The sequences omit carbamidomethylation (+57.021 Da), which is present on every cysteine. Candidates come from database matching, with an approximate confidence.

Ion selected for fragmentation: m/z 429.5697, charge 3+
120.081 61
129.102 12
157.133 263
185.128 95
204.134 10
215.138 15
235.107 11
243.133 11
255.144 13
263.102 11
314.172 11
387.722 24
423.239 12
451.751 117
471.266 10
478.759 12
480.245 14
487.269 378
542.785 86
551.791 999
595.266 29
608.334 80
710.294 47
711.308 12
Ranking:
1. ALEAGAFRAQPR: almost certain
Formula: C56H91N19O16
Explained intensity: 94%
Bonds covered: 7 of 11
Neutral mass: 1285.687 Da
Order not shown by the fragments: F7-R8, A9-R12
Assigned peaks:
y10++ 551.791
y9++ 487.269
a2 157.133
y8++ 451.751
b2 185.128
y10-H2O++ 542.785
y11++ 608.334
immonium F 120.081
y6++ 387.722
LE-CO internal 215.138
y2-NH3 255.144
y7++ 423.239
y9-NH3++ 478.759
b3 314.172
LE internal 243.133
y4 471.266

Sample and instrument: Sample conditions: run type: standard. Fragmentation | HCD. Source: synthetic peptides.